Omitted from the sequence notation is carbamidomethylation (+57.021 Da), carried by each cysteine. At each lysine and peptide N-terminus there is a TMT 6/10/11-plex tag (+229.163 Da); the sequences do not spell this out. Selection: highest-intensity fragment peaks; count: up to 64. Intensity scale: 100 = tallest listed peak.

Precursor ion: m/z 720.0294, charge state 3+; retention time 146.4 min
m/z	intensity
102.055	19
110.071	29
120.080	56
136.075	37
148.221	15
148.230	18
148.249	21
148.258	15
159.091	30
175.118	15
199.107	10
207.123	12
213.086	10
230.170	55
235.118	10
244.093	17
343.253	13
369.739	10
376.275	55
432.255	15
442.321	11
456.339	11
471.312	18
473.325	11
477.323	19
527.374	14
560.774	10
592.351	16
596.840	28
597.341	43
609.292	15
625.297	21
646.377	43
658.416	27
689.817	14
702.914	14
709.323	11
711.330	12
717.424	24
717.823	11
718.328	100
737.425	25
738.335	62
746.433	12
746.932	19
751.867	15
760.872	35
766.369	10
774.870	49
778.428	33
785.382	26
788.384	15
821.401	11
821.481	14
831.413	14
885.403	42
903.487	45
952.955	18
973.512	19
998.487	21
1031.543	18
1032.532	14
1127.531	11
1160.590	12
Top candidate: TM[Oxidation]MEFLEQGEATLSVAR
Estimated probability: 55%
Other contenders: TMM[Oxidation]EFLEQGEATLSVAR 40%
Protein match: Fumarylacetoacetase-like C-terminal domain-containing protein (FAHD2A, A0ABI7Y0I2); Location: 69-85; Taxon: Felis catus; Measured neutral mass: 2157.066 Da
Annotated peaks, assuming the first: imm(E) (102.06); imm(F) (120.08); y1 (175.12); cleaved tag (230.17); y4 (432.26); b3 (609.29); y7 (717.42); b4 (738.34); b5-CH4SO (821.40); b5 (885.40); y9 (903.49); b6 (998.49); y10 (1031.54); b7 (1127.53); y11 (1160.59)

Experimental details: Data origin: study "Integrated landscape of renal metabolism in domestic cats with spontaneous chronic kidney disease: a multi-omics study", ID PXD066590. This sample is of Felis catus origin. Sample conditions: material: kidney cortex. The peptides come from proteins digested with trypsin. Measured on Orbitrap Fusion Lumos.